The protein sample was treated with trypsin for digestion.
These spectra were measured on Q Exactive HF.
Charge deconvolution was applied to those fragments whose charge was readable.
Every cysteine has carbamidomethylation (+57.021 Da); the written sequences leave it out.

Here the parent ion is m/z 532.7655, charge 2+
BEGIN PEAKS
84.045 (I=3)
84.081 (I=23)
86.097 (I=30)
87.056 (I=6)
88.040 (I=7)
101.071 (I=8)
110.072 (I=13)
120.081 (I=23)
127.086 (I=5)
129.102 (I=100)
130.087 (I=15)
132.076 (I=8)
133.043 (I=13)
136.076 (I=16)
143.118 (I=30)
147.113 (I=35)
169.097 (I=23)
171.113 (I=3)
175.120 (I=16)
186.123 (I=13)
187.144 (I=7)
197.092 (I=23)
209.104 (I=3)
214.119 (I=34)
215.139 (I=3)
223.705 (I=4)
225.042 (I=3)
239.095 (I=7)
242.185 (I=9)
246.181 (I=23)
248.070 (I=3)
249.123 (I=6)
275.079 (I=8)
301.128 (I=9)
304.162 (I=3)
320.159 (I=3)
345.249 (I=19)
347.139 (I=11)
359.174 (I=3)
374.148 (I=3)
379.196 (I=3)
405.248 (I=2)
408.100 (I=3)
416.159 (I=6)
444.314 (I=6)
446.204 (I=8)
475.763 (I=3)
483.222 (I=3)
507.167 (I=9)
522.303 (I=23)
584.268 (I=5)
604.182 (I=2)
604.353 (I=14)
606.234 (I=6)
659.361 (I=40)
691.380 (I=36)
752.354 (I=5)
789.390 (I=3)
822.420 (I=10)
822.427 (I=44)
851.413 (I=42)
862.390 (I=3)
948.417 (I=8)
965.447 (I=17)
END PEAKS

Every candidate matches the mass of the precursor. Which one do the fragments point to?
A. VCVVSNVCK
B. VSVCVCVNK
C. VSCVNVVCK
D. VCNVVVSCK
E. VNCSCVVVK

E (VNCSCVVVK). Matched fragment ions of the b and y series: 4 for A, 4 for B, 5 for C, 5 for D and 11 for E.

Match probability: 0.99
Ion assignments: imm. K-NH3 = 84.081, imm. N = 87.056, y1-H2O = 129.102, y1-NH3 = 130.087, imm. C(cam) = 133.043, y1 = 147.113, a2 = 186.123, b2-NH3 = 197.092, b2 = 214.119, y2 = 246.181, y3 = 345.249, SCV internal = 347.139, CVV internal = 359.174, b3 = 374.148, CSC internal = 408.100, y4 = 444.314, SCVV internal = 446.204, y8++ = 483.222, CSCV internal = 507.167, b5-NH3 = 604.182, y5 = 604.353, y6 = 691.380, y7 = 851.413, y8-NH3 = 948.417, y8 = 965.447